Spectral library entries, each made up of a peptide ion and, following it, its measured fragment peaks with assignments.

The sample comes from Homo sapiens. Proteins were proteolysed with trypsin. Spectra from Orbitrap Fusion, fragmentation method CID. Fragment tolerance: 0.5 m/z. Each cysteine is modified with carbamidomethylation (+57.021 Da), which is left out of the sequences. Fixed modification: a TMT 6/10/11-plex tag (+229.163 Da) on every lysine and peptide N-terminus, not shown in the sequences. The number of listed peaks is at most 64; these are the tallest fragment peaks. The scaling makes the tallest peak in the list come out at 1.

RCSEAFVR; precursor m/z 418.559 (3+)
490.91 ; intensité 1.000 b6^2,
540.41 ; intensité 0.632 b7^2,
548.91 ; intensité 0.492,
412.70 ; intensité 0.483 prec-H2O^3,
381.92 ; intensité 0.435 b4^2,
492.29 ; intensité 0.379 y4,
409.74 ; intensité 0.376,
527.52 ; intensité 0.345,
404.26 ; intensité 0.320 y3-NH3,
343.27 ; intensité 0.309,
550.08 ; intensité 0.293,
408.65 ; intensité 0.225,
407.15 ; intensité 0.219,
230.25 ; intensité 0.216,
175.16 ; intensité 0.207 y1,
400.42 ; intensité 0.200,
402.97 ; intensité 0.174,
388.47 ; intensité 0.167,
477.73 ; intensité 0.151,
526.36 ; intensité 0.142,
315.34 ; intensité 0.141,
376.39 ; intensité 0.135,
476.65 ; intensité 0.121,
367.84 ; intensité 0.116,
259.71 ; intensité 0.110,
493.27 ; intensité 0.096 y4 iso1,
365.24 ; intensité 0.092,
303.40 ; intensité 0.088,
386.26 ; intensité 0.087 b1,
398.84 ; intensité 0.083,
313.27 ; intensité 0.083,
401.24 ; intensité 0.081,
387.17 ; intensité 0.081,
616.53 ; intensité 0.081,
370.82 ; intensité 0.080,
396.96 ; intensité 0.076,
529.17 ; intensité 0.073,
274.20 ; intensité 0.071 y2,
708.33 ; intensité 0.071 y6,
395.92 ; intensité 0.070,
980.42 ; intensité 0.067 b6,
273.56 ; intensité 0.065,
621.20 ; intensité 0.065 y5,
294.69 ; intensité 0.064,
317.25 ; intensité 0.058 b3^2,
745.23 ; intensité 0.057,
158.14 ; intensité 0.057 y1-NH3,
394.91 ; intensité 0.056,
131.28 ; intensité 0.056,
312.65 ; intensité 0.054,
219.37 ; intensité 0.054,
454.88 ; intensité 0.054,
475.40 ; intensité 0.052,
618.92 ; intensité 0.051,
369.83 ; intensité 0.050,
372.88 ; intensité 0.047,
193.87 ; intensité 0.046 b1^2,
200.16 ; intensité 0.046,
361.19 ; intensité 0.044,
598.28 ; intensité 0.044,
344.29 ; intensité 0.039,
393.70 ; intensité 0.039,
319.02 ; intensité 0.039,
499.96 ; intensité 0.039
Confidence in the match: near certain, 99%

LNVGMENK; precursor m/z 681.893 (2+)
673.29 ; intensité 1.000 prec-H2O^2,
807.31 ; intensité 0.561 y5,
670.64 ; intensité 0.445,
1020.27 ; intensité 0.436 y7,
1205.31 ; intensité 0.391,
1204.32 ; intensité 0.325,
457.32 ; intensité 0.301 b2,
230.23 ; intensité 0.289,
873.37 ; intensité 0.273 b6,
646.44 ; intensité 0.273,
1207.38 ; intensité 0.268,
650.08 ; intensité 0.267,
654.89 ; intensité 0.265,
1208.43 ; intensité 0.259,
664.02 ; intensité 0.259,
556.44 ; intensité 0.254 b3,
490.38 ; intensité 0.239 y2,
906.32 ; intensité 0.216 y6,
660.55 ; intensité 0.215,
343.30 ; intensité 0.205 b1,
528.45 ; intensité 0.190 a3,
659.26 ; intensité 0.188,
1206.33 ; intensité 0.185,
376.31 ; intensité 0.152 y1,
1133.34 ; intensité 0.147,
619.33 ; intensité 0.145 y3,
665.65 ; intensité 0.141,
613.41 ; intensité 0.122 b4,
1005.25 ; intensité 0.119,
750.32 ; intensité 0.109 y4,
1021.32 ; intensité 0.104 y7 iso1,
744.31 ; intensité 0.103 b5,
315.31 ; intensité 0.097 a1,
628.16 ; intensité 0.097,
988.17 ; intensité 0.093,
987.20 ; intensité 0.090,
599.25 ; intensité 0.089,
808.44 ; intensité 0.089 y5 iso1,
667.63 ; intensité 0.073,
631.92 ; intensité 0.073,
629.11 ; intensité 0.073,
648.59 ; intensité 0.069,
641.10 ; intensité 0.069,
542.58 ; intensité 0.066,
661.65 ; intensité 0.064,
1134.37 ; intensité 0.063,
603.24 ; intensité 0.062,
651.44 ; intensité 0.062,
1187.32 ; intensité 0.060,
624.31 ; intensité 0.058,
458.27 ; intensité 0.057 b2 iso1,
1188.37 ; intensité 0.055,
610.76 ; intensité 0.054,
1209.52 ; intensité 0.053,
473.31 ; intensité 0.053 y2-NH3,
604.86 ; intensité 0.048,
1003.29 ; intensité 0.047,
1190.31 ; intensité 0.047,
602.42 ; intensité 0.045 y3-NH3,
741.15 ; intensité 0.043,
666.74 ; intensité 0.043,
629.93 ; intensité 0.043,
594.32 ; intensité 0.043,
557.45 ; intensité 0.042 b3 iso1
Confidence in the match: near certain, 99%